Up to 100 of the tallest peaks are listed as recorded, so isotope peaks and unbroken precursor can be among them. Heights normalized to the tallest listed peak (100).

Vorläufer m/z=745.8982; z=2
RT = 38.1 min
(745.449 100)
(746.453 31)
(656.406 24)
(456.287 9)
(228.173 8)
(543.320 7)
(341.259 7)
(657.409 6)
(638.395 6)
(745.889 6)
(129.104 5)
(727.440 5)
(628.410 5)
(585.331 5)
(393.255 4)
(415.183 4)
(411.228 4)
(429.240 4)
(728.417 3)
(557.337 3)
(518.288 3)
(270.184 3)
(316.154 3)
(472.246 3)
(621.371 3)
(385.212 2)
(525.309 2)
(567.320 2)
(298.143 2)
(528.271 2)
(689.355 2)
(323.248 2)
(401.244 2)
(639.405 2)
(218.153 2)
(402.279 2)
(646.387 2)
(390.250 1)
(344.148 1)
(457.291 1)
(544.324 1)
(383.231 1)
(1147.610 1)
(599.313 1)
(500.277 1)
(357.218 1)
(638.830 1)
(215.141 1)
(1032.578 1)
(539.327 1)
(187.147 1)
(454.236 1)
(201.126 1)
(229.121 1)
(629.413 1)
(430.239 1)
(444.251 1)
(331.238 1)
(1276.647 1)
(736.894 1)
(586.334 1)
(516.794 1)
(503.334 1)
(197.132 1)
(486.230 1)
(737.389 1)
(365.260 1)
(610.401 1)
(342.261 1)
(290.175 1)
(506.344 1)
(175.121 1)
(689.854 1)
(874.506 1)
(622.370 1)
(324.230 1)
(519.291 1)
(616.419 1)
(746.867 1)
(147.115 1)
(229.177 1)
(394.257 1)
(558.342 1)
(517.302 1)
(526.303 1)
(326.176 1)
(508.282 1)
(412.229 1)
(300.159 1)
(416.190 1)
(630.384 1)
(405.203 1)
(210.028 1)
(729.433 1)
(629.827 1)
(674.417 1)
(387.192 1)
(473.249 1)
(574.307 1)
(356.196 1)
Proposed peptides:
1. LTEDGTEELISKR (prob. 0.99)
Modified residues: none | Molecular formula: C62H107N17O25 | Monoisotopic mass: 1489.7624 Da | Precursor error: +13.0 ppm | Intensity explained: 7% | Cleavages seen: 9 of 12 | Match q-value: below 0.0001
Ions assigned:
y1+ 175.121
a2+ 187.147
b2-H2O+ 197.132
b2+ 215.141
b3-H2O+ 326.176
y3+ 390.250
y7-NH3++ 429.240
y4+ 503.334
y9-NH3++ 508.282
y9++ 516.794
y10++ 574.307
y5+ 616.419
y11-H2O++ 629.827
y11++ 638.830
y12++ 689.355
y12++ 13C 689.854
precursor-H2O++ 736.894
precursor-H2O++ 13C 737.389
y7+ 874.506
y9+ 1032.578
y10+ 1147.610
y11+ 1276.647

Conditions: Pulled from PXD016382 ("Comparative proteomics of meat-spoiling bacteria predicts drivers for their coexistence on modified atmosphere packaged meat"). Sample conditions: material: bacterial cells; medium: meat simulation medium; time: exponential growth phase. The digesting enzyme was trypsin. The spectra come from Q Exactive HF-X, and fragmentation was by HCD.